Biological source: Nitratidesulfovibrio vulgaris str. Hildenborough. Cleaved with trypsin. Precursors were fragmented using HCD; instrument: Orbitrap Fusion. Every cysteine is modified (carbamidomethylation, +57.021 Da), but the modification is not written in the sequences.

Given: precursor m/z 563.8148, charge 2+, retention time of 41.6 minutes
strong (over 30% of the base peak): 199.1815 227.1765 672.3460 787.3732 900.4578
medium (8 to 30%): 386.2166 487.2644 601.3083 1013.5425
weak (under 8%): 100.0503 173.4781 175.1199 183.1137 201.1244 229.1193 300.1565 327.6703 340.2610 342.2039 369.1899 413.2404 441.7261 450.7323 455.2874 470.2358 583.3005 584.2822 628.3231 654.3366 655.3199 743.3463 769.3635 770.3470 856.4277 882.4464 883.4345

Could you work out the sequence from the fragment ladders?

Since the precursor at m/z 563.8148 has charge 2+, its neutral mass is 1125.615 Da.

The y series goes from the C-terminus, and its starting value is water plus a proton (19.018):
y1 175.1199: +156.1021 = R
y3 386.2166: +211.0967 = perhaps N + P (order unknown)
y4 487.2644: +101.0478 = T
y5 601.3083: +114.0439 = N
y6 672.3460: +71.0377 = A
y7 787.3732: +115.0272 = D
y8 900.4578: +113.0846 = L/I
y9 1013.5425: +113.0847 = L/I
Remainder from the last y ion to MH+: 113.08 = L/I

b series (read from the N-terminus; start 1.007, a proton):
b2 227.1765: +226.1692 = maybe L/I + L/I
b3 340.2610: +113.0845 = L/I
b4 455.2874: +115.0264 = D

What the steps support is LLLDANT(211.0967 Da)R; they leave the rest open. L = Leu or Ile.

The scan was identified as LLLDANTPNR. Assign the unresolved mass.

211.0967: PN, 211.096 by calculation
Whole peptide: calculated 1125.614 Da, measured 1125.615.

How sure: 0.99
Marked peaks: 900.46 y8+, 787.37 y7+, 199.18 a2+, 227.18 b2+, 672.35 y6+, 601.31 y5+, 386.22 y3+, 1013.54 y9+, 487.26 y4+, 369.19 y3-NH3+, 229.12 int LD, 883.43 y8-NH3+, 770.35 y7-NH3+, 300.16 int LDA, 175.12 y1+, 655.32 y6-NH3+, 882.45 y8-H2O+, 413.24 int LLDA, 769.36 y7-H2O+, 342.20 int LLD, 584.28 y5-NH3+, 201.12 int LD-CO, 441.73 y8-H2O++, 455.29 b4+, 340.26 b3+, 450.73 y8++, 654.34 y6-H2O+, 583.30 y5-H2O+, 470.24 y4-NH3+, 327.67 y6-H2O++